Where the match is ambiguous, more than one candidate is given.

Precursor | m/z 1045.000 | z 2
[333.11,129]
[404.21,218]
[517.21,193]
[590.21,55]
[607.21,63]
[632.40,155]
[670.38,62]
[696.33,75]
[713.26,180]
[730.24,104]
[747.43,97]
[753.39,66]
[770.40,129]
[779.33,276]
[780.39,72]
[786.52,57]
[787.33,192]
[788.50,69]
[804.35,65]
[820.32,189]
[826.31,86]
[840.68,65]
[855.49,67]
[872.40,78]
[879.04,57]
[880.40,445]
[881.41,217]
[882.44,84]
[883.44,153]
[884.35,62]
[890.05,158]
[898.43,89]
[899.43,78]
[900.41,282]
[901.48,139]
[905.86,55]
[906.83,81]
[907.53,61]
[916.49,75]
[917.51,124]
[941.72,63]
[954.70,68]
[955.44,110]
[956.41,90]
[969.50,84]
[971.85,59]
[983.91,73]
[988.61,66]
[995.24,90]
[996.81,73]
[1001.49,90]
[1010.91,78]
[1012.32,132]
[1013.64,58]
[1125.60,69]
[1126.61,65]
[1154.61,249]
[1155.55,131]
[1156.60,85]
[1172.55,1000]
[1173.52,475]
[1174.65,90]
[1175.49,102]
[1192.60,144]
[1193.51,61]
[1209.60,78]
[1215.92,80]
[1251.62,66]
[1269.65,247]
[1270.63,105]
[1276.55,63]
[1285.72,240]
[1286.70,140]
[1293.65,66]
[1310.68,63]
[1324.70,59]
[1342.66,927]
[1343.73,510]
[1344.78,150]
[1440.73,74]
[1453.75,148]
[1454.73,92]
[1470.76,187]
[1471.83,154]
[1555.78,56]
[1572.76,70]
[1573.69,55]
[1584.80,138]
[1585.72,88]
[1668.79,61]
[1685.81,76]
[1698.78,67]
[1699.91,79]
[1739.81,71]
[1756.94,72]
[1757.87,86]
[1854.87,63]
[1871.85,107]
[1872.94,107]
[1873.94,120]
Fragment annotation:
333.11,y3
404.21,y4
517.21,y5
632.40,y6
779.33,y7
880.40,y8
1172.55,y10
1285.72,y11
1342.66,y12
1470.76,y13
1584.80,y14
1698.78,y15
906.83,y16^2+
747.43,b6
804.35,b7
917.51,b8
1209.60,b10
1310.68,b11
1572.76,b13
1685.81,b14
1756.94,b15
1871.85,b16
1154.61,y10-H2O
1324.70,y12-H2O
1453.75,y13-NH3
730.24,b6-NH3
787.33,b7-NH3
900.41,b8-NH3
1192.60,b10-NH3
1293.65,b11-NH3
1440.73,b12-NH3
1555.78,b13-NH3
1668.79,b14-NH3
1739.81,b15-NH3
1854.87,b16-NH3
780.39,y7 13C
788.50,b7-NH3 13C
881.41,y8 13C
901.48,b8-NH3 13C
1173.52,y10 13C
1193.51,b10-NH3 13C
1286.70,y11 13C
1343.73,y12 13C
1454.73,y13-NH3 13C
1471.83,y13 13C
1573.69,b13 13C
1585.72,y14 13C
1699.91,y15 13C
1757.87,b15 13C
1872.94,b16 13C
Candidate: YINNNQGIEYTFDIAN(+0.98)AK, 0.98
Molecular formula: C93H137N23O32 | Calculated mass: 2087.9800 Da | Share of listed intensity explained: 66% | Cleavages seen: 14 of 17 | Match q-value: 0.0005 | Taxon: Mesomycoplasma hyopneumoniae | Stretches of unproven order: Y1-I2, E9-Y10, A17-K18

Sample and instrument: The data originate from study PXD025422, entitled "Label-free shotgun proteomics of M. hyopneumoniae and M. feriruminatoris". Organisms in this study: Mesomycoplasma hyopneumoniae 232 and Mycoplasma feriruminatoris. Experimental condition: strain: 232; material: cells; medium: Hayflick medium without glucose with 0.5% sodium pyruvate; time: 48 h growth. The peptides result from digestion with trypsin. Tandem mass spectra were obtained on LTQ Orbitrap Velos by means of CID fragmentation. Fragment masses are of low resolution, good to about 0.5 m/z.